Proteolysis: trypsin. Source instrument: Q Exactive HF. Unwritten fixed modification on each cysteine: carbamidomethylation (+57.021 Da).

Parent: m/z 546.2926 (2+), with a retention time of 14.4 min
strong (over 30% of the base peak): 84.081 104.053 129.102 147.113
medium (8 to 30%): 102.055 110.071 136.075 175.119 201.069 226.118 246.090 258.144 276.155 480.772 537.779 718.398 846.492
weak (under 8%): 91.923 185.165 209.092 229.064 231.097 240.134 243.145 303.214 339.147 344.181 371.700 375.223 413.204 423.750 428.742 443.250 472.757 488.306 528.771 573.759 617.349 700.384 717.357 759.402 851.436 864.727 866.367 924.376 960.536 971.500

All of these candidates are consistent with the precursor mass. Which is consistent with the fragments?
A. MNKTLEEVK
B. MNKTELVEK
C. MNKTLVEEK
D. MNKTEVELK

Candidate B. Matching the b and y ions to the spectrum gives 10 for A, 12 for B, 9 for C and 9 for D.

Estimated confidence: very high, 99%
Peaks accounted for: 84.081 (immonium K-NH3) | 102.055 (immonium E) | 104.053 (immonium M) | 129.102 (y1-H2O) | 147.113 (y1) | 229.064 (b2-NH3) | 231.097 (int. TE) | 243.145 (int. NK) | 246.090 (b2) | 258.144 (y2-H2O) | 276.155 (y2) | 344.181 (int. TEL) | 375.223 (y3) | 423.750 (y7++) | 443.250 (int. TELV) | 480.772 (y8++) | 488.306 (y4) | 537.779 (prec-NH3++) | 617.349 (y5) | 700.384 (y6-H2O) | 717.357 (b6) | 718.398 (y6) | 846.492 (y7) | 960.536 (y8)